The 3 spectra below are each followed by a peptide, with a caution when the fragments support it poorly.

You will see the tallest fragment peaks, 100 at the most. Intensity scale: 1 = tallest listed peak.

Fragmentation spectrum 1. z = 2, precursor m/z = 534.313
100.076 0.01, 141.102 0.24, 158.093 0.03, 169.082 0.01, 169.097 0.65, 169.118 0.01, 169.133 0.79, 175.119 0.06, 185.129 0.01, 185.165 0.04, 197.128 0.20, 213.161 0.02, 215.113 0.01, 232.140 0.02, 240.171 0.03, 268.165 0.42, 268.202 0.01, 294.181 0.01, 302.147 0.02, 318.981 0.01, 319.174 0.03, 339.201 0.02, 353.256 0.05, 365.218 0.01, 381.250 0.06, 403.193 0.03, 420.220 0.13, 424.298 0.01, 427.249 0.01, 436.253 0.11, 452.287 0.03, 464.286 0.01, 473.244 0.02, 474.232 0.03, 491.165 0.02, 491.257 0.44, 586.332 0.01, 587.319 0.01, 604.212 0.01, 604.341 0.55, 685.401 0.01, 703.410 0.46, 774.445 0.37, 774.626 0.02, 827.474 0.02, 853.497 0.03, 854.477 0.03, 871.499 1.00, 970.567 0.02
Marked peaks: internal PA-CO at 141.102, y1-NH3+ at 158.093, internal PA at 169.097, a2+ at 169.133, y1+ at 175.119, internal IA at 185.129, internal VI-CO at 185.165, b2+ at 197.128, internal VI at 213.161, y2-NH3+ at 215.113, y2+ at 232.140, internal VPA at 268.165, b3+ at 294.181, y3-NH3+ at 302.147, y3+ at 319.174, b4+ at 365.218, internal PAVI at 381.250, y4-NH3+ at 403.193, y4+ at 420.220, y9-H2O++ at 427.249, y9++ at 436.253, internal PAVIA at 452.287, b5+ at 464.286, y5-H2O+ at 473.244, y5-NH3+ at 474.232, y5+ at 491.257, y6-H2O+ at 586.332, y6-NH3+ at 587.319, y6+ at 604.341, y7-H2O+ at 685.401, y7+ at 703.410, y8+ at 774.445, y9-NH3+ at 854.477, y9+ at 871.499, y10+ at 970.567
Assignment: PVPAVIATSGR
Match confidence: 0.90

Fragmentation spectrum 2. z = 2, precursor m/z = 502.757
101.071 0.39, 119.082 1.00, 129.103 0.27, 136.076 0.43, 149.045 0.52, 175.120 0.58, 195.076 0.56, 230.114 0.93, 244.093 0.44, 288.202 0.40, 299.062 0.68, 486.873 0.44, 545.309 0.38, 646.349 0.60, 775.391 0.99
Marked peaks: immonium Q at 101.071, y1+ at 175.120, b2+ at 230.114, y2+ at 288.202, y4+ at 545.309, y5+ at 646.349, y6+ at 775.391
Assignment: TQETQEIR
Match confidence: 0.85
Close rivals: other, probability 0.15

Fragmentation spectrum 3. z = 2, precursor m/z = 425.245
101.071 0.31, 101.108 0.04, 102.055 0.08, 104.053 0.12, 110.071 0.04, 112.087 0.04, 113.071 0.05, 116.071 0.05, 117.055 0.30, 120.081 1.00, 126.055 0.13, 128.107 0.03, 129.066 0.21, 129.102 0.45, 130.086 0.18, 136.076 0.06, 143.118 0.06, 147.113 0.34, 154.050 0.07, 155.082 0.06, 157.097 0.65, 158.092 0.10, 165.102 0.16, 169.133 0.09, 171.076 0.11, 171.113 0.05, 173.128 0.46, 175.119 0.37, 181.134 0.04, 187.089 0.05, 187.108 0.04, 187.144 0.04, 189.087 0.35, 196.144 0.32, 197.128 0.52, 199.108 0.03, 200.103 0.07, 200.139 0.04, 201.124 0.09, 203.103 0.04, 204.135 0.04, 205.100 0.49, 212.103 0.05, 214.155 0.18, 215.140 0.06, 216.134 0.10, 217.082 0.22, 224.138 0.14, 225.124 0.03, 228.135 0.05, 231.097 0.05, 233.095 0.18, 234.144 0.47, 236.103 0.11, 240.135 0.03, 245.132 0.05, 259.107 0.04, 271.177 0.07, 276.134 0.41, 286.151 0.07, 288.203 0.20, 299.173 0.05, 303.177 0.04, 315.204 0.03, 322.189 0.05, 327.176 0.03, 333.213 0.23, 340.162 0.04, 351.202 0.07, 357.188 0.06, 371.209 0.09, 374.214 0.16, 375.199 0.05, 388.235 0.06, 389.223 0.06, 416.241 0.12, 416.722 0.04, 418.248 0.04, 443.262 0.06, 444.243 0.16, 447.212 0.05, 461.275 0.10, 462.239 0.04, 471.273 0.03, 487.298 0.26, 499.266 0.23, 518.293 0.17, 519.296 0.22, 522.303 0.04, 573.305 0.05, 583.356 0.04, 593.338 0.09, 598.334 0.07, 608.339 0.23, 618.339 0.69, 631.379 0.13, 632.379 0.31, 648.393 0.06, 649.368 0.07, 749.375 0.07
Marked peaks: a2+ at 101.071, immonium K at 101.108, immonium F at 120.081, b2+ at 129.066, y1-H2O+ at 129.102, y1-NH3+ at 130.086, y1+ at 147.113, a3+ at 214.155, b3-H2O+ at 224.138, y3-H2O+ at 315.204, y3+ at 333.213, b4-H2O+ at 371.209, b4+ at 389.223, prec-H2O++ at 416.241, y4-H2O+ at 443.262, y4-NH3+ at 444.243, y4+ at 461.275, b5-H2O+ at 499.266, y5+ at 608.339
Assignment: AGIFQSVK
Match confidence: 0.65
Close rivals: AGIFQVSK, probability 0.05; other, probability 0.30

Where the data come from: The digest was prepared with trypsin. MS/MS on Orbitrap Exploris 240, fragmentation by HCD.